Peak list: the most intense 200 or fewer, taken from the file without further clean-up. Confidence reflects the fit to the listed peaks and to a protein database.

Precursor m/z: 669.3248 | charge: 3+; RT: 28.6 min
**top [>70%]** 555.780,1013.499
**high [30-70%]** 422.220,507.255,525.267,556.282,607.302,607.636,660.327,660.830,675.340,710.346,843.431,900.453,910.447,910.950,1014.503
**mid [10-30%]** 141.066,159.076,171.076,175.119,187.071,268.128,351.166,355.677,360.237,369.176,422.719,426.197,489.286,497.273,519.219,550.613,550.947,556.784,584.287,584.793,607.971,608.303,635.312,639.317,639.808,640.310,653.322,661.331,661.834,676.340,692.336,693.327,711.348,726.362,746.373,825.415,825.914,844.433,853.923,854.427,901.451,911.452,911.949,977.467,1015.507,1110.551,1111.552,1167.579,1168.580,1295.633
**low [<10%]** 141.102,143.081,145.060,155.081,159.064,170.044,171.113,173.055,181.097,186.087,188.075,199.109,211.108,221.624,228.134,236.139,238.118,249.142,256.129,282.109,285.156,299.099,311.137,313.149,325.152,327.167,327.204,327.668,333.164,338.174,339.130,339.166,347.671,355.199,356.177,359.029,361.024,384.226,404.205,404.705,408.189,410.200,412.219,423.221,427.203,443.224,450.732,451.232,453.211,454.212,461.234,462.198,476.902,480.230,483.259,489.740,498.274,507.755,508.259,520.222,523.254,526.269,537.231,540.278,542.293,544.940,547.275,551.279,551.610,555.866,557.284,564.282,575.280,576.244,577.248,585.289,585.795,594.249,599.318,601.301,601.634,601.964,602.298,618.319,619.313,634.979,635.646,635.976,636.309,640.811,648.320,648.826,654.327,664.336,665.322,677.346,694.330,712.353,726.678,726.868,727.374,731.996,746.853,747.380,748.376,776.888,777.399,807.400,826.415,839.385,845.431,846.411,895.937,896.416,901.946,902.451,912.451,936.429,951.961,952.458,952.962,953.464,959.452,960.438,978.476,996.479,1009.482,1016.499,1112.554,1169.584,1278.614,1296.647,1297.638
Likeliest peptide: GEP(+15.99)GPTGVQGPP(+15.99)GPAGEEGKR (probable, 90%)
PTMs: oxidation on P3 and oxidation on P12; Formula: C83H132N26O32; Calculated mass: 2004.9501 Da; Mass error: +1.2 ppm; Intensity explained: 68%; Protein match: Alpha1 chain of type I collagen (COL1A1, A0A1S7J210); Taxon: Sus scrofa; Residues the ladder does not order: G1-E2, G7-V8, G19-K20
Peak assignments: 175.119 -> y(1)+, 360.237 -> y(3)+, 618.319 -> y(5)+, 675.340 -> y(6)+, 338.174 -> y(6)++, 746.373 -> y(7)+, 843.431 -> y(8)+, 422.220 -> y(8)++, 900.453 -> y(9)+, 450.732 -> y(9)++, 1013.499 -> y(10)+, 507.255 -> y(10)++, 1110.551 -> y(11)+, 555.780 -> y(11)++, 1167.579 -> y(12)+, 584.287 -> y(12)++, 1295.633 -> y(13)+, 648.320 -> y(13)++, 726.362 -> y(15)++, 776.888 -> y(16)++, 825.415 -> y(17)++, 853.923 -> y(18)++, 910.447 -> y(19)++, 607.302 -> y(19)+++, 187.071 -> b(2)+, 839.385 -> b(9)+, 896.416 -> b(10)+, 236.139 -> y(4)-H2O++, 996.479 -> y(10)-NH3+, 575.280 -> y(12)-H2O++, 1278.614 -> y(13)-NH3+, 639.317 -> y(13)-H2O++, 639.808 -> y(13)-NH3++, 282.109 -> b(3)-H2O+, 339.130 -> b(4)-H2O+, 537.231 -> b(6)-H2O+, 594.249 -> b(7)-H2O+, 693.327 -> b(8)-H2O+, 159.076 -> a(2)+, 143.081 -> int P(+15.99)G-CO, 155.081 -> int GP, 171.076 -> int P(+15.99)G, 171.113 -> int PT-CO, 181.097 -> int PT-H2O, 186.087 -> int QG, 199.109 -> int PT, 211.108 -> int PP(+15.99), 228.134 -> int VQ, 238.118 -> int GPT-H2O, 256.129 -> int GPT, 268.128 -> int P(+15.99)GP, 285.156 -> int GVQ, 313.149 -> int GPTG, 325.152 -> int GPP(+15.99)G, 339.166 -> int P(+15.99)GPA, 355.199 -> int PTGV, 369.176 -> int P(+15.99)GPT, 426.197 -> int P(+15.99)GPTG, 483.259 -> int PTGVQ, 525.267 -> int P(+15.99)GPTGV, 540.278 -> int PTGVQG, 188.075 -> b(2)+ isotope, 422.719 -> y(8)++ isotope, 423.221 -> y(8)++ 2nd isotope, 427.203 -> int P(+15.99)GPTG isotope, 507.755 -> y(10)++ isotope, 508.259 -> y(10)++ 2nd isotope, 526.269 -> int P(+15.99)GPTGV isotope, 556.282 -> y(11)++ isotope, 556.784 -> y(11)++ 2nd isotope, 557.284 -> y(11)++ 3rd isotope, 584.793 -> y(12)++ isotope, 607.636 -> y(19)+++ isotope, 607.971 -> y(19)+++ 2nd isotope, 608.303 -> y(19)+++ 3rd isotope, 640.310 -> y(13)-NH3++ isotope, 640.811 -> y(13)-NH3++ 2nd isotope, 648.826 -> y(13)++ isotope, 676.340 -> y(6)+ isotope, 677.346 -> y(6)+ 2nd isotope, 694.330 -> b(8)-H2O+ isotope, 726.868 -> y(15)++ isotope, 727.374 -> y(15)++ 2nd isotope, 747.380 -> y(7)+ isotope, 825.914 -> y(17)++ isotope, 826.415 -> y(17)++ 2nd isotope, 844.433 -> y(8)+ isotope, 845.431 -> y(8)+ 2nd isotope, 854.427 -> y(18)++ isotope, 901.451 -> y(9)+ isotope, 902.451 -> y(9)+ 2nd isotope, 910.950 -> y(19)++ isotope, 911.452 -> y(19)++ 2nd isotope, 911.949 -> y(19)++ 3rd isotope, 1014.503 -> y(10)+ isotope, 1015.507 -> y(10)+ 2nd isotope, 1111.552 -> y(11)+ isotope, 1112.554 -> y(11)+ 2nd isotope, 1168.580 -> y(12)+ isotope, 1169.584 -> y(12)+ 2nd isotope, 1296.647 -> y(13)+ isotope

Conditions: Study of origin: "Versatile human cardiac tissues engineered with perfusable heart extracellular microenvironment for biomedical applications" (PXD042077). The sample derives from Sus scrofa domesticus. Conditions of this sample: material: decellularized heart extracellular matrix hydrogel. Protease: trypsin. Mass spectrometer: Q Exactive HF. Fragmentation method: HCD.